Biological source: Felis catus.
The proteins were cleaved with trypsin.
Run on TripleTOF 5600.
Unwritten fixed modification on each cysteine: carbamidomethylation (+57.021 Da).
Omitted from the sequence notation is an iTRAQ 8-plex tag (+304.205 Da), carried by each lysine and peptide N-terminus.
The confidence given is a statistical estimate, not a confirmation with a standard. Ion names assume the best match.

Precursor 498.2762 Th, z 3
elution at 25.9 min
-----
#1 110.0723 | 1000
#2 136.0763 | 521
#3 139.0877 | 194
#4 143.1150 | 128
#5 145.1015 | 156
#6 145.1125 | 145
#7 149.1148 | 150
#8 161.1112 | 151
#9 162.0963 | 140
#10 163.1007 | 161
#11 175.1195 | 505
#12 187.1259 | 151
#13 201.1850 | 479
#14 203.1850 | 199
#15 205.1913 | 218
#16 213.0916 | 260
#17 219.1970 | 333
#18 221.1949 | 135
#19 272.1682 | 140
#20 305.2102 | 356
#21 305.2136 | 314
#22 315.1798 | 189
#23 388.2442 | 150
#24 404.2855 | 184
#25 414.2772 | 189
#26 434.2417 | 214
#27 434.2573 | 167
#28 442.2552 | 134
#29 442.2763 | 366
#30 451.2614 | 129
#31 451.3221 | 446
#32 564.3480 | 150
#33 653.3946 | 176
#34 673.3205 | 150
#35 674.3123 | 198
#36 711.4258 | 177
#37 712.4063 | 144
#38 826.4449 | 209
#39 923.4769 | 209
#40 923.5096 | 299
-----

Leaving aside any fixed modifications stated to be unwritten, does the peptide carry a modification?
Negative.

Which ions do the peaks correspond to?
y1 +R 175.12
y3 +YL 451.26
y4 +I 564.35
y5 +F 711.43
y6 +D 826.44
y7 +P 923.51
b1 +H 442.28
y3-NH3 434.24
a1 414.28
imm. H 110.07
imm. Y 136.08
cleaved tag 305.21

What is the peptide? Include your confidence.
HQPDFIYLR
Probability: 99%
Not ruled out: none

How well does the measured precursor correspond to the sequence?
m/z calculated: 498.2786. Resulting error: -4.9 ppm.

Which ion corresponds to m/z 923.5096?
Assignment for m/z 923.5096: y7, i.e. the last 7 residues (PDFIYLR), charge 1+.

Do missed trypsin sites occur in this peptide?
Zero.

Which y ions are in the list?
y1, y3, y4, y5, y6 and y7.